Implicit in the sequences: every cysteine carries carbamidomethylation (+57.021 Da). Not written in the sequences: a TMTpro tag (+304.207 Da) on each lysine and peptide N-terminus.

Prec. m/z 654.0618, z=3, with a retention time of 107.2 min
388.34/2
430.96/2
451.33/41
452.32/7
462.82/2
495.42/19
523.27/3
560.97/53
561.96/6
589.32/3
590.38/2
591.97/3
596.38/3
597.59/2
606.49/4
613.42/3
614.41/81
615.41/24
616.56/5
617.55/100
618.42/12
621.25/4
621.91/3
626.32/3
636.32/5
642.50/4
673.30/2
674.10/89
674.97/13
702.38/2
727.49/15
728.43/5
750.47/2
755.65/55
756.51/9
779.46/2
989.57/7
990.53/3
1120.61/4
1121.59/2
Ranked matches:
1) LLSIEEMLIYK [confident, 99%]
Mods: only the fixed ones
Molecular formula: C79[13C]14H156N14[15N]4O24S
Monoisotopic mass: 1959.1612 Da
Mass error: +1.2 ppm
Intensity explained: 80%
Backbone bonds with an ion: 6 of 10
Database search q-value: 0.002
Protein's organism: Homo sapiens
Order taken from the database: L1-E5
Marked peaks: 451.33 = y1, 614.41 = y2, 727.49 = y3, 430.96 = b5++, 989.57 = b6, 495.42 = b6++, 1120.61 = b7, 560.97 = b7++, 617.55 = b8++, 674.10 = b9++, 755.65 = b10++, 596.38 = y2-H2O, 452.32 = y1 M+1, 728.43 = y3 M+1, 990.53 = b6 M+1, 1121.59 = b7 M+1

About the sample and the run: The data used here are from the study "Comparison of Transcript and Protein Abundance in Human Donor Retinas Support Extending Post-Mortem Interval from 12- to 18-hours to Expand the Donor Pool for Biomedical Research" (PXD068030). Derived from Homo sapiens. The digesting enzyme was trypsin. Acquisition: CID on Orbitrap Eclipse. Fragment masses are of low resolution, good to about 0.5 m/z.